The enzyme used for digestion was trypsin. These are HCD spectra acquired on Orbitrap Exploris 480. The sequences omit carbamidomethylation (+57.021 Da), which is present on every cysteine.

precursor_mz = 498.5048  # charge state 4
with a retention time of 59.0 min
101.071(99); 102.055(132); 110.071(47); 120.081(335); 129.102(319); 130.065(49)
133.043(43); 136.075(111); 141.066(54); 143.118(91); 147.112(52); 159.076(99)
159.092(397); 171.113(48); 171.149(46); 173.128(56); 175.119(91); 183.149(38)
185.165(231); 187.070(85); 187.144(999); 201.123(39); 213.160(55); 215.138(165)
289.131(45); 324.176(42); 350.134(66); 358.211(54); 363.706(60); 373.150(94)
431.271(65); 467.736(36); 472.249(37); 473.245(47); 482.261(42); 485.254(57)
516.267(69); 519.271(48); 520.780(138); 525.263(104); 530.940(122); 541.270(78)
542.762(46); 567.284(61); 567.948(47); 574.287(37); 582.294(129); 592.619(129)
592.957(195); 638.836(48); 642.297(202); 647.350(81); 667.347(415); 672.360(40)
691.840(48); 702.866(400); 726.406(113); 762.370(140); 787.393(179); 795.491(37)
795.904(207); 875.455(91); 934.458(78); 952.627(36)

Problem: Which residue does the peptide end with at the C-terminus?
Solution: R = arginine.

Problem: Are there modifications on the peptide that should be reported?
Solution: No modification to report.

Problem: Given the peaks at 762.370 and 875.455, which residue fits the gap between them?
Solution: The observed gap, 113.085, agrees with the residue mass of leucine or isoleucine (L/I), 113.084.

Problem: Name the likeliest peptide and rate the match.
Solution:
1. TLGEWAGLCKIDSEGKAR (secure)

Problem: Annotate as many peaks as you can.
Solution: 102.055 immonium E; 133.043 immonium C(cam); 143.118 LG-CO internal; 159.076 GE-CO internal; 159.092 immonium W; 171.113 LG internal; 175.119 y1; 187.070 GE internal; 187.144 a2; 215.138 b2; 289.131 CK internal; 324.176 y6 2+; 373.150 GEW internal; 431.271 y4; 473.245 y17 4+; 530.940 y14 3+; 582.294 y10 2+; 592.957 y16 3+; 638.836 y11 2+; 647.350 y6; 667.347 y12 2+; 702.866 y13 2+; 762.370 y7; 787.393 y14-NH3 2+; 795.904 y14 2+; 875.455 y8